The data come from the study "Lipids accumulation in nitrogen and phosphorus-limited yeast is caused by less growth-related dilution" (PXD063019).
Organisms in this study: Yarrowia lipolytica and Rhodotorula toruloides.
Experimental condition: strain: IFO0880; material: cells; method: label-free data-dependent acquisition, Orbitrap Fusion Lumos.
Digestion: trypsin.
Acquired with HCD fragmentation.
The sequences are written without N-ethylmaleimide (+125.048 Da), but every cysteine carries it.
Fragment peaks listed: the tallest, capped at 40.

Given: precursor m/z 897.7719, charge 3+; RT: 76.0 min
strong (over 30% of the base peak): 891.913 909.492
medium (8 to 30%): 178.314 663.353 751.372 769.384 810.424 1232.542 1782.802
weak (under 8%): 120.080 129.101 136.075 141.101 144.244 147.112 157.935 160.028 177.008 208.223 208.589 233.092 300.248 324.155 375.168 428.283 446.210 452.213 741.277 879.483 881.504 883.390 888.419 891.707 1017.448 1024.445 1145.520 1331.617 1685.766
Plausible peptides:
  HNVALGAFVPPEQVSQEEIEAACK: 99%
Elemental formula: C118H183N31O39S
Calculated mass: 2690.3010 Da
Bond coverage: 12 of 23
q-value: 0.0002
Observed mass: 2690.294 Da
Order not fixed by the main ion series: H1-A7, P11-Q13, E18-A21
Peak identities: 120.08 (imm(F)) | 129.10 (y1-H2O) | 147.11 (y1) | 324.16 (PPE internal) | 375.17 (y2) | 446.21 (y3) | 452.21 (PPEQ internal) | 663.35 (b7) | 810.42 (b8) | 883.39 (y15-NH3^2+) | 888.42 (y7) | 891.91 (y15^2+) | 909.49 (b9) | 1017.45 (y8) | 1145.52 (y9) | 1232.54 (y10) | 1331.62 (y11) | 1685.77 (y14) | 1782.80 (y15)